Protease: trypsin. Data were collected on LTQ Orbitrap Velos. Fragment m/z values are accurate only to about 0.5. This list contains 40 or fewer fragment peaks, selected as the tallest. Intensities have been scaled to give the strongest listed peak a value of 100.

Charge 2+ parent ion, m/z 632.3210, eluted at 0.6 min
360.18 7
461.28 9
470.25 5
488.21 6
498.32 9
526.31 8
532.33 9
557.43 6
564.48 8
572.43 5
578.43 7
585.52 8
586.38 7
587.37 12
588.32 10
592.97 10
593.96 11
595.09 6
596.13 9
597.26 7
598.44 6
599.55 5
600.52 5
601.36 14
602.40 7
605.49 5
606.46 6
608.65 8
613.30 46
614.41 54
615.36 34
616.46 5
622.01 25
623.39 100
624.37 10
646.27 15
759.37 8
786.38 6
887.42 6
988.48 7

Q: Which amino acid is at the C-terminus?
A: Arginine, i.e. R.

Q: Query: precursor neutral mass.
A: Applying (m/z − 1.00728) × 2 yields 1262.627 Da.

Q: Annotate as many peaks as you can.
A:
461.28 → y4
488.21 → b4-NH3
532.33 → y5
601.36 → b5-NH3
602.40 → b5-NH3+i
623.39 → precursor-H2O²⁺
646.27 → y6
759.37 → y7
786.38 → b7-NH3
988.48 → y9

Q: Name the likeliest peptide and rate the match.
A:
- QFTQLNATGQR | 0.99

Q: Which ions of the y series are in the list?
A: y4, y5, y6, y7 and y9.